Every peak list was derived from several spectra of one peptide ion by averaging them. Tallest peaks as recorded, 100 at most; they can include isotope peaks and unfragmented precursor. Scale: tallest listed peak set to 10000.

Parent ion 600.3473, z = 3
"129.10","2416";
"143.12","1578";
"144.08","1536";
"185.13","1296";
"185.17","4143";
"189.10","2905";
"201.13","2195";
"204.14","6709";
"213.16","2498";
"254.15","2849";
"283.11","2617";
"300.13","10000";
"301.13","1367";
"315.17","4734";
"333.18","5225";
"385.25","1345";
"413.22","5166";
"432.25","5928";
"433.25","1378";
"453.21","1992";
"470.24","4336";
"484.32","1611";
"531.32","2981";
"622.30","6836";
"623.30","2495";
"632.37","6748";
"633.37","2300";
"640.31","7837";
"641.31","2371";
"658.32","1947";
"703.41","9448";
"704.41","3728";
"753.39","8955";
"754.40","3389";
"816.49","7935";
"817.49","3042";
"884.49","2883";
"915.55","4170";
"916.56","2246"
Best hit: [Carbamidomethyl]-NQLGSTIIVLATVVEGK (99%)
Mods: carbamidomethylation on the N-terminus
Intensity explained: 88%
Bonds covered: 12 of 16
Protein match: Alanine--tRNA ligase (alaS, P00957)
Order not fixed by the main ion series: N1-Q2, S5-T6, G16-K17
What each peak is: 204.14 [y(2) +GK] | 333.18 [y(3) +E] | 432.25 [y(4) +V] | 531.32 [y(5) +V] | 632.37 [y(6) +T] | 703.41 [y(7) +A] | 816.49 [y(8) +L] | 915.55 [y(9) +V] | 300.13 [b(2) +[Carbamidomethyl]-NQ] | 413.22 [b(3) +L] | 470.24 [b(4) +G] | 658.32 [b(6) +ST] | 884.49 [b(8) +II] | 129.10 [y(1)-H2O] | 315.17 [y(3)-H2O] | 283.11 [b(2)-NH3] | 453.21 [b(4)-NH3] | 640.31 [b(6)-H2O] | 753.39 [b(7)-H2O] | 144.08 [a(1)] | 185.13 [int(LA)] | 185.17 [int(IV-CO)] | 201.13 [int(TV)] | 213.16 [int(IV)] | 385.25 [int(VLAT)] | 301.13 [b(2) isotope] | 433.25 [y(4) isotope] | 633.37 [y(6) isotope] | 641.31 [b(6)-H2O isotope] | 704.41 [y(7) isotope] | 754.40 [b(7)-H2O isotope] | 817.49 [y(8) isotope] | 916.56 [y(9) isotope]

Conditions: The biological source of the sample is Escherichia coli. Dissociation method: HCD.